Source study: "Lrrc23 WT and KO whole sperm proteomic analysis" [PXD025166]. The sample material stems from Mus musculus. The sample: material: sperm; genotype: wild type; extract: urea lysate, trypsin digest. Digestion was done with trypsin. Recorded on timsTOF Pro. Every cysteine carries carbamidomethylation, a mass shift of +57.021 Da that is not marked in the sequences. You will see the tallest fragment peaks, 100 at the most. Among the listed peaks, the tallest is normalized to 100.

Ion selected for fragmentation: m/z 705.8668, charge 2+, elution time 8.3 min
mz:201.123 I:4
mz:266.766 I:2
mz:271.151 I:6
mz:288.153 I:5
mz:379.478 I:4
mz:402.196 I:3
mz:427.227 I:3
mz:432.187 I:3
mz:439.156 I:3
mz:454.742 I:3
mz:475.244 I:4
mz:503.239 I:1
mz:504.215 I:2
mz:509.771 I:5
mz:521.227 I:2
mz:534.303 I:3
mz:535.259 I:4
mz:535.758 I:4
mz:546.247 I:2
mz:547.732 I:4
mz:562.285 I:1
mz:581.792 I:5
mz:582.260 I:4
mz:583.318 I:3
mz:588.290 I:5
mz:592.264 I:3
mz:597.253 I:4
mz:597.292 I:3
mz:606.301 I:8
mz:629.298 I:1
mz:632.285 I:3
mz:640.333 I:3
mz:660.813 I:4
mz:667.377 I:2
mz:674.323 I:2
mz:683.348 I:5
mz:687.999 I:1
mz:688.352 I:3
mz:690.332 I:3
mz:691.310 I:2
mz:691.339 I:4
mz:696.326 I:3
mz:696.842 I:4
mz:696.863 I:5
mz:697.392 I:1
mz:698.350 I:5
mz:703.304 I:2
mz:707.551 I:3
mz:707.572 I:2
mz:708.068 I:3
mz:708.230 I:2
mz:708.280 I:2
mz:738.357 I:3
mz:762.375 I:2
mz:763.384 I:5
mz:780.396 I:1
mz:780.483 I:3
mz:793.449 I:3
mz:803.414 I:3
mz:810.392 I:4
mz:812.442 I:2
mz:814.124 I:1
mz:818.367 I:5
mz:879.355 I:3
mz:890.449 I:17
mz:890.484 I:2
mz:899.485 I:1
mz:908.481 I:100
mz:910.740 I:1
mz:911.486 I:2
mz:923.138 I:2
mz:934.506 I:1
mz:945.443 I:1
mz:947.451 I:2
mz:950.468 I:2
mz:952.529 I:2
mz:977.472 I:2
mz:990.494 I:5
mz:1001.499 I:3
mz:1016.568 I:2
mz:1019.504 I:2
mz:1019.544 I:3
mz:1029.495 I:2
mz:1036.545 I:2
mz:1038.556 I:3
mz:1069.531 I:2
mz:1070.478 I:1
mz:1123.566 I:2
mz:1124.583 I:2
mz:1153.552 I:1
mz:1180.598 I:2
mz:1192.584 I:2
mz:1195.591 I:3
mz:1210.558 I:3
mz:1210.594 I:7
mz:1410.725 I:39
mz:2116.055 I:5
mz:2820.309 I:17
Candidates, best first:
1) SLSSQPIDHEGIK (near certain, 99%)
Explained intensity: 38% | Bonds covered: 6 of 12 | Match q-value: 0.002 | From protein: Phosphofurin acidic cluster sorting protein 1 (Pacs1, Q8K212) | Taxon: Mus musculus | Precursor neutral mass: 1409.719 Da | Specificity: one end was not made by the enzyme | Residues the ladder does not order: S1-L2, P6-I7, H9-K13
Labelled peaks: y5 583.318, y6 698.350, y8 908.481, y8²⁺ 454.742, y9 1036.545, y10 1123.566, y10²⁺ 562.285, y11 1210.594, b2 201.123, b3 288.153, b5 503.239, y8-H2O 890.484, y9-NH3 1019.504, y9-H2O²⁺ 509.771, y11-H2O 1192.584, y11-NH3²⁺ 597.292, b8-H2O 810.392, b9-H2O 947.451, a5 475.244, p-H2O²⁺ 696.863, internal-DHEG 439.156, internal-PIDHE 592.264